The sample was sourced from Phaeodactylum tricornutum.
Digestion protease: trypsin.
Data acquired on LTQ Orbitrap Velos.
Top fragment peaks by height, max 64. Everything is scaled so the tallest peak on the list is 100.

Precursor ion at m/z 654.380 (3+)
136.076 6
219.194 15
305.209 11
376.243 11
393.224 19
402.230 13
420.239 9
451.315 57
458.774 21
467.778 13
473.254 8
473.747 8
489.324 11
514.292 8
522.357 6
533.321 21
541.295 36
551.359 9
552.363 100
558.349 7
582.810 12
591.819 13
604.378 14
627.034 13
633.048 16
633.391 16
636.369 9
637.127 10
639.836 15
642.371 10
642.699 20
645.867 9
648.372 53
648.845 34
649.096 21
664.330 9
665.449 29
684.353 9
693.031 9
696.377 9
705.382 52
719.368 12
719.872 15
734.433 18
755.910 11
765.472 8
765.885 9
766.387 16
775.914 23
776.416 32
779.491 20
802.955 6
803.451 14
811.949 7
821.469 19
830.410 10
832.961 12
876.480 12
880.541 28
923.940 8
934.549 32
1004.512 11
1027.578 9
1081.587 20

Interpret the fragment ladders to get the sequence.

Since the precursor at m/z 654.380 has charge 3+, its neutral mass is 1960.118 Da.

Beginning at water plus a proton (19.018), read the y ions from the C-terminus:
y1 451.315: +432.297 = K(+304.21)
y2 552.363: +101.048 = T
y3 665.449: +113.086 = L/I
y4 779.491: +114.042 = N
y5 880.541: +101.050 = T
y6 1027.578: +147.037 = M(+15.99)
Last y ion to MH+: 933.55 = an unread stretch

b series from the N-terminal end, starting value H+ (1.007):
b? 633.391: +632.384 = an unread stretch
b? 734.433: +101.042 = T
b? 821.469: +87.036 = S
b? 934.549: +113.080 = L/I
b? 1081.587: +147.038 = M(+15.99)

Combined: [632.384 Da]TSLM(+15.99)TNLTK(+304.21). These steps give only the mass of each gap. I and L are not distinguished.

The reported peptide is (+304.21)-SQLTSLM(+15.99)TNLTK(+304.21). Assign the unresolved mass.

- (+304.21)-SQL: calculated 632.380, observed 632.384
Whole peptide: calculated 1960.112 Da, measured 1960.118.

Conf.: 0.99
Peaks accounted for:
451.315 → y1
514.292 → y6++
552.363 → y2
633.048 → precursor-CH4SO+++
633.391 → b3
648.372 → precursor-H2O+++
665.449 → y3
734.433 → b4
779.491 → y4
803.451 → b5-H2O
821.469 → b5
880.541 → y5
934.549 → b6
1027.578 → y6
1081.587 → b7